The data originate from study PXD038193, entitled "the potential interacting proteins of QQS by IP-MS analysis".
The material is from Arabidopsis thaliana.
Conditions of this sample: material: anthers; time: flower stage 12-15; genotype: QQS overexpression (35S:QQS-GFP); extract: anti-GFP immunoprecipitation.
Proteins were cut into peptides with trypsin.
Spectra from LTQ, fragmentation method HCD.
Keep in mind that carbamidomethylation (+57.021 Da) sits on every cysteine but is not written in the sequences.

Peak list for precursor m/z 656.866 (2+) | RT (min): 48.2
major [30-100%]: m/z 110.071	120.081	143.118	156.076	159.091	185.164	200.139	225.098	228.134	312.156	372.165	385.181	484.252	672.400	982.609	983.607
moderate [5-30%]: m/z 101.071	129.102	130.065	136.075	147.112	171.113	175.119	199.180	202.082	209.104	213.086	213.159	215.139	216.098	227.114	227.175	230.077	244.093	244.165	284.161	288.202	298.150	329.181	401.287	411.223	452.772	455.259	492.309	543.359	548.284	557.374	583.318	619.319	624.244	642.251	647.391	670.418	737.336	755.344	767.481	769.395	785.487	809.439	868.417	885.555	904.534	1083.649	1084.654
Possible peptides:
#1 GINDQIEAAILR - high, 90%
Modified residues: none
Molecular formula: C56H97N17O19
Matched intensity: 14%
Backbone bonds with an ion: 7 of 11
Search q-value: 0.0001
Precursor neutral mass: 1311.717 Da
Order taken from the database: G1-I2, N3-Q5
Peak labels: y1 at 175.119, y2 at 288.202, y3 at 401.287, y5 at 543.359, y6 at 672.400, y7 at 785.487, b2 at 171.113, y7-H2O at 767.481, a2 at 143.118, imm Q at 101.071